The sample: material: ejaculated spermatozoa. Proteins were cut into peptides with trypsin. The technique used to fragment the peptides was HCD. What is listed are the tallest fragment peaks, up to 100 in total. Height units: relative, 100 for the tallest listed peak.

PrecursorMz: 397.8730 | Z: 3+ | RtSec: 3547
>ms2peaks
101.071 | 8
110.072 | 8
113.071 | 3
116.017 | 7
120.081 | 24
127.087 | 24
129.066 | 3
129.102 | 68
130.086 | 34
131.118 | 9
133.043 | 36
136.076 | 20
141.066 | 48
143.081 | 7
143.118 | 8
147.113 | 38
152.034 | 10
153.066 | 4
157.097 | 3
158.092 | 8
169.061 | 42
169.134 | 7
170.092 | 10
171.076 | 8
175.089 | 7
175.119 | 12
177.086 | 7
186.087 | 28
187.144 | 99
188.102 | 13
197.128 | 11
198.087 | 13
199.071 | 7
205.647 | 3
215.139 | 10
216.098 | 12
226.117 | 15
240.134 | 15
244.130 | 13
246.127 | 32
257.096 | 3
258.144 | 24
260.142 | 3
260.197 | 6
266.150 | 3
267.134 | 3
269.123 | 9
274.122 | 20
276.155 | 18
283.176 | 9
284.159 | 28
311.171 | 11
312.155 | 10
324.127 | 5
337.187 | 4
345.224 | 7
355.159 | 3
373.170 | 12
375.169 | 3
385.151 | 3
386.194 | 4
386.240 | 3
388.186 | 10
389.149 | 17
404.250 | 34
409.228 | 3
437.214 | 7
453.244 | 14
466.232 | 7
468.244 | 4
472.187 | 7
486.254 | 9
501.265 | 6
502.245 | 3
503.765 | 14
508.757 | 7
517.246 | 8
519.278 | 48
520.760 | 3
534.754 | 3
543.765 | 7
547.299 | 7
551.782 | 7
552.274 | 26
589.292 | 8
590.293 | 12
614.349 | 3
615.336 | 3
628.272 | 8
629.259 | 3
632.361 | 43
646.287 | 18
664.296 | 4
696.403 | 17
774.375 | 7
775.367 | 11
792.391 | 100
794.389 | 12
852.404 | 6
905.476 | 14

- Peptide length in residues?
  It has 10 residues.

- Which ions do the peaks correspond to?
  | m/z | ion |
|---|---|
| 147.113 | y_1 |
| 276.155 | y_2 |
| 404.250 | y_3 |
| 519.278 | y_4 |
| 260.142 | y_4²⁺ |
| 632.361 | y_5 |
| 792.391 | y_6 |
| 905.476 | y_7 |
| 453.244 | y_7²⁺ |
| 503.765 | y_8²⁺ |
| 186.087 | b_2 |
| 129.102 | y_1-H2O |
| 130.086 | y_1-NH3 |
| 258.144 | y_2-H2O |
| 386.240 | y_3-H2O |
| 501.265 | y_4-H2O |
| 502.245 | y_4-NH3 |
| 614.349 | y_5-H2O |
| 615.336 | y_5-NH3 |
| 774.375 | y_6-H2O |
| 775.367 | y_6-NH3 |
| 388.186 | y_6-NH3²⁺ |
| 551.782 | y_9-H2O²⁺ |
| 552.274 | y_9-NH3²⁺ |
| 169.061 | b_2-NH3 |
| 269.123 | b_3-H2O |
| 158.092 | a_2 |
| 355.159 | internal DKE-H2O |
| 373.170 | internal DKE |
| 375.169 | internal TLC[Carbamidomethyl] |
| 389.149 | internal C[Carbamidomethyl]ID |
| 486.254 | internal IDKE |
| 517.246 | internal C[Carbamidomethyl]IDK |
| 133.043 | immonium C(cam) |

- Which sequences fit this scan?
  ANTLC[Carbamidomethyl]IDKEK, probability 99%

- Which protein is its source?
  Tektin-5 (TEKT5, Q96M29), residues 458 to 467.